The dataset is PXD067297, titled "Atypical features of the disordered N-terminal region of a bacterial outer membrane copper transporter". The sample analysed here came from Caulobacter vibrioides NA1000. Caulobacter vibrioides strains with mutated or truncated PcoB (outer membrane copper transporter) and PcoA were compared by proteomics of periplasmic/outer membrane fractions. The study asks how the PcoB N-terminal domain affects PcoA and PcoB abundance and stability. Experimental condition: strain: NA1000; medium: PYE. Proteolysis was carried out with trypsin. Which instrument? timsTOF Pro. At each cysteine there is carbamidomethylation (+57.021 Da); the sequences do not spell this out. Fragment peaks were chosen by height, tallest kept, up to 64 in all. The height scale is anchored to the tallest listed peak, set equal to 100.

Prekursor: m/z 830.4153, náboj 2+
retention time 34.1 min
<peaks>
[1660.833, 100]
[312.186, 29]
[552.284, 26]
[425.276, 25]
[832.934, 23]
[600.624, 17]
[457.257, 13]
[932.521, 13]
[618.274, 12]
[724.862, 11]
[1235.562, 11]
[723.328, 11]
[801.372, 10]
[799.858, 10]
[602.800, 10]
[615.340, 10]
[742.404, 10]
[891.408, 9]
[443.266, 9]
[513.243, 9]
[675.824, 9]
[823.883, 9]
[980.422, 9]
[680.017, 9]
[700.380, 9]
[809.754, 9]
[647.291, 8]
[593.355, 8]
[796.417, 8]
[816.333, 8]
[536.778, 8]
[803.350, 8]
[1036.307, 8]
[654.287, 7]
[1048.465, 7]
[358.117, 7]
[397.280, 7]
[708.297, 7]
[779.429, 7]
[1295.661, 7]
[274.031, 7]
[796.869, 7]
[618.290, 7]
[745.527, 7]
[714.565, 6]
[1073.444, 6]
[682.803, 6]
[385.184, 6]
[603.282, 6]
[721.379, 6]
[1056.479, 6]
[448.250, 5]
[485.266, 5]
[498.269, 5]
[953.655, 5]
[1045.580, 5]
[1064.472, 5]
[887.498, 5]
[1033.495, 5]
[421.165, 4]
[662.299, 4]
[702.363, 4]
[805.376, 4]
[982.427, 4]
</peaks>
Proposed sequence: PTLIPASPSEDDYVR
Certainty: tentative, 40%
Observed mass: 1658.816 Da
Peak identities: b3 312.186, a4 397.280, b4 425.276, y4 552.284, b6 593.355, y11++ 618.274, y8 980.422, y11 1235.562